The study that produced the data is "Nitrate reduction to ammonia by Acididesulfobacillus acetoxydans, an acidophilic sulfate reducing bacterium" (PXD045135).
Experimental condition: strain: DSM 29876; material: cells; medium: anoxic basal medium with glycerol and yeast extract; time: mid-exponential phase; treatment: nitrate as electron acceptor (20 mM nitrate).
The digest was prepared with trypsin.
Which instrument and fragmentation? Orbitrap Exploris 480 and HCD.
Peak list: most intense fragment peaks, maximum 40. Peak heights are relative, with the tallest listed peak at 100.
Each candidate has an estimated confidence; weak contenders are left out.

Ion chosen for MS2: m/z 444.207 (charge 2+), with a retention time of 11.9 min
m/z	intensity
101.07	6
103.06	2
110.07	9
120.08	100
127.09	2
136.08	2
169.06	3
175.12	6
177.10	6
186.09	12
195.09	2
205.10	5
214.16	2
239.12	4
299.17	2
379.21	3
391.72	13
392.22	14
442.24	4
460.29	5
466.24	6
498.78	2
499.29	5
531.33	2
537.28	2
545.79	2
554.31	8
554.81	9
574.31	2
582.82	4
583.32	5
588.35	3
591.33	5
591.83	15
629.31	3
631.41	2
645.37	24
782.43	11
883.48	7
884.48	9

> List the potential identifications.
GSNYSFGR
Certainty: 99%

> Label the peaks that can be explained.
y1 175.12, y3 379.21, y4 466.24, y5 629.31, imm(F) 120.08, imm(Y) 136.08